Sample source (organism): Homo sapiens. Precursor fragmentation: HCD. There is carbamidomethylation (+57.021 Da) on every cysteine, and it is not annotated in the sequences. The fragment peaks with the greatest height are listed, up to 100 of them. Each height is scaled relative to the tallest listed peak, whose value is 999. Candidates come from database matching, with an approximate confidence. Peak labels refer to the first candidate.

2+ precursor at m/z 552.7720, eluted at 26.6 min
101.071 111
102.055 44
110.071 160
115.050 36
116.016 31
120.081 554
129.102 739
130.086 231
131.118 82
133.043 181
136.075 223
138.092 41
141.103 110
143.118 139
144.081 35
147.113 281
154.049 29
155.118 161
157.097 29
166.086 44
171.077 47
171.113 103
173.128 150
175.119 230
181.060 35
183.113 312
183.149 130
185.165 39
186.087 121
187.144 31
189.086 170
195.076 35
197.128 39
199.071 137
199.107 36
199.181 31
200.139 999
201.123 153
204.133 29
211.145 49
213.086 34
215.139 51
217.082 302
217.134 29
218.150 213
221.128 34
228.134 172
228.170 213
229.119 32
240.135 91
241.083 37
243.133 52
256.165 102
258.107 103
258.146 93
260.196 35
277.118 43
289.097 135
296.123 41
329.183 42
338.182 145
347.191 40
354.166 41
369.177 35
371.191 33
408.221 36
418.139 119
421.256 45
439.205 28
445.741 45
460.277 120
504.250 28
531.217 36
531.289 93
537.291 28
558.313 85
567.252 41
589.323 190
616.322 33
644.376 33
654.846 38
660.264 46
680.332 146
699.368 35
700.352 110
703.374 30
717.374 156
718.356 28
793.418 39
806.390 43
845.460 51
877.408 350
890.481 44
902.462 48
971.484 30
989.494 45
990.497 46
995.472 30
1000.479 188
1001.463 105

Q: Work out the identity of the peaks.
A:
| m/z | ion |
|---|---|
| 101.071 | immonium Q |
| 102.055 | immonium E |
| 129.102 | y1-H2O+ |
| 130.086 | y1-NH3+ |
| 133.043 | immonium C(cam) |
| 147.113 | y1+ |
| 200.139 | a2+ |
| 201.123 | y2-NH3+ |
| 218.150 | y2+ |
| 228.134 | b2+ |
| 329.183 | y3-H2O+ |
| 347.191 | y3+ |
| 371.191 | int. QEL |
| 418.139 | int. CQE |
| 439.205 | y7++ |
| 460.277 | y4+ |
| 589.323 | y5+ |
| 699.368 | y6-H2O+ |
| 700.352 | y6-NH3+ |
| 717.374 | y6+ |
| 877.408 | y7+ |
| 990.497 | y8+ |

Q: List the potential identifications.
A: NLCQELEAK (99%)

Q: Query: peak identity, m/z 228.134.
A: What appears at m/z 228.134 is b2+, namely the first 2 residues (NL), charge 1+.